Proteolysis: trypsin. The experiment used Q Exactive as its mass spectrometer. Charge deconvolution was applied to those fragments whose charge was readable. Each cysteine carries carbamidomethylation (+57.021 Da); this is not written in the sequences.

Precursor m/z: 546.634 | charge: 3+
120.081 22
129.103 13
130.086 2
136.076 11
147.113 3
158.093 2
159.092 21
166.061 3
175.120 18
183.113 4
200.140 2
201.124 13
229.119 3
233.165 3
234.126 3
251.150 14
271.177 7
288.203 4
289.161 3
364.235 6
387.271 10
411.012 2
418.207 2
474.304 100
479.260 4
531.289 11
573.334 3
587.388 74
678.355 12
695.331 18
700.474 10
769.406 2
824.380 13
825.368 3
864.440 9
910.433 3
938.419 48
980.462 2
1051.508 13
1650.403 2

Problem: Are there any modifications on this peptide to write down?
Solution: No.

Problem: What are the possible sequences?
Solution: {"IHLDTDENLLSVIR": "confident"}

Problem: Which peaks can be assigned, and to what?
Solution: 175.120 y1, 288.203 y2, 387.271 y3, 474.304 y4, 587.388 y5, 700.474 y6, 251.150 b2, 364.235 b3, 479.260 b4, 695.331 b6, 824.380 b7, 938.419 b8, 1051.508 b9, 158.093 y1-17, 271.177 y2-17, 910.433 a8, 183.113 int LS-18, 201.124 int LS, 229.119 int LD

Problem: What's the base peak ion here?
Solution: The peak at m/z 474.304 is the ion y4, which here means the last 4 residues (SVIR), charge 1+.

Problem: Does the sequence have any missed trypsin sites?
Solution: Missed sites: 0.